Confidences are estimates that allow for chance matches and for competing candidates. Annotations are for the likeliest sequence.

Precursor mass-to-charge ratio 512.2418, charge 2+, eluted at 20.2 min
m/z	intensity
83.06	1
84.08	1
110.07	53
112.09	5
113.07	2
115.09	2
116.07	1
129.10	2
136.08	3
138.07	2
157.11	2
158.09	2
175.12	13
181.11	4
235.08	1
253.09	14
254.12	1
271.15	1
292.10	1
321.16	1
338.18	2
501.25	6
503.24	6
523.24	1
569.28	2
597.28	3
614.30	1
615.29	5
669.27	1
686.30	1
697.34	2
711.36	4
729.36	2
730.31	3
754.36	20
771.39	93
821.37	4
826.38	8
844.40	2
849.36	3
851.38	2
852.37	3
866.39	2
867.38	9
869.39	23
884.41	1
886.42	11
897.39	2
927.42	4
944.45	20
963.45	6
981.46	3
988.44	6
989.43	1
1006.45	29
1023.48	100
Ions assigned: imm(H) = 110.07; imm(R-NH3) = 112.09; imm(Y) = 136.08; y1-H2O+ = 157.11; y1-NH3+ = 158.09; y1+ = 175.12; b2-H2O+ = 235.08; b2+ = 253.09; internal-GGR = 271.15; b3-H2O+ = 292.10; y2-NH3+ = 321.16; y2+ = 338.18; y3+ = 501.25; precursor-H2O++ = 503.24; b5+ = 523.24; b6-NH3+ = 669.27; b6+ = 686.30; y5-NH3+ = 697.34; y6-NH3+ = 754.36; y6+ = 771.39; a7+ = 821.37; b7+ = 849.36; y7-NH3+ = 869.39; y7+ = 886.42; precursor+ = 1023.48
Suggested sequence: HDGGRYYR (99%)
Chemical formula: C44H62N16O13; Calculated monoisotopic mass: 1022.4682 Da; Precursor error: +0.8 ppm; Matched intensity: 73%; Observed mass: 1022.469 Da

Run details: The sample was sourced from Homo sapiens. Sample conditions: material: tooth enamel (archaeological remains). Sample preparation did not include digestion with a protease. Tandem mass spectra were obtained on Q Exactive.